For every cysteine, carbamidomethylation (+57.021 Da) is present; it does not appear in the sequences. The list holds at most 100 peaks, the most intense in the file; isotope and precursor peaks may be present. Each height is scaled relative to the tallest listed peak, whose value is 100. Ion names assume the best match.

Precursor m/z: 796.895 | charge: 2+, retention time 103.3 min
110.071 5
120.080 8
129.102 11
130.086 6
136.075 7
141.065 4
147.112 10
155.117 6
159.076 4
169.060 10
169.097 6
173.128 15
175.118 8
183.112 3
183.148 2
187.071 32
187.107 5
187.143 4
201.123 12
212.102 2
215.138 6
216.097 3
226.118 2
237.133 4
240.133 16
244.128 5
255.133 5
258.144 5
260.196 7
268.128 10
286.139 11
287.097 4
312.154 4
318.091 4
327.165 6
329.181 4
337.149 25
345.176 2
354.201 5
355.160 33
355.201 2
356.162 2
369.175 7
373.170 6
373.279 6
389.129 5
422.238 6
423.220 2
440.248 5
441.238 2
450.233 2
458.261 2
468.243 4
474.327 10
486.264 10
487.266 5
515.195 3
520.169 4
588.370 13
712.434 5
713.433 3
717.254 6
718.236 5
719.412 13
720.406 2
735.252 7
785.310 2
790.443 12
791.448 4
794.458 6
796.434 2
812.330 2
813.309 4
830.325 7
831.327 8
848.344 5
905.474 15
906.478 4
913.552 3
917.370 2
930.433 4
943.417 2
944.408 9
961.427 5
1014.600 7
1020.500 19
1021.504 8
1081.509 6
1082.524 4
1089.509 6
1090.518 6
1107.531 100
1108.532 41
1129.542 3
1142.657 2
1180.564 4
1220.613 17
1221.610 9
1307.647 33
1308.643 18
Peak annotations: 129.102 y1-H2O, 130.086 y1-NH3, 147.112 y1, 159.076 a2, 169.060 b2-H2O, 169.097 internal-VS-H2O, 173.128 internal-SI-CO, 183.112 internal-SI-H2O, 187.071 b2, 187.107 internal-VS, 187.143 internal-TL-CO, 201.123 internal-SI, 215.138 internal-TL, 216.097 internal-NT, 226.118 internal-GVS-H2O, 244.128 internal-GVS, 258.144 a3, 260.196 y2, 268.128 b3-H2O, 286.139 b3, 318.091 internal-SDD, 329.181 internal-NTL, 345.176 a4, 355.160 b4-H2O, 356.162 b4-H2O 13C, 373.170 b4, 373.279 y3, 389.129 internal-SDDA, 468.243 b5-H2O, 474.327 y4, 588.370 y5, 719.412 y6, 790.443 y7, 791.448 y7 13C, 905.474 y8, 906.478 y8 13C, 1020.500 y9, 1021.504 y9 13C, 1107.531 y10, 1108.532 y10 13C, 1220.613 y11, 1221.610 y11 13C, 1307.647 y12, 1308.643 y12 13C
Sequence: EGVSISDDAMNTLIK
Confidence: firm, 99%
PTMs: none
Elemental formula: C66H113N17O26S
Calculated mass: 1591.7763 Da
Cleavages seen: 13 of 14
Observed mass: 1591.775 Da

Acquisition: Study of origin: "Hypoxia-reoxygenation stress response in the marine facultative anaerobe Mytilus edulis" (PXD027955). Origin (species): Mytilus edulis. Sample details: material: digestive gland mitochondria; extract: phosphoprotein enrichment; treatment: hypoxia-reoxygenation (10 min anoxia, 15 min reoxygenation). Enzyme: trypsin. MS used: Q Exactive.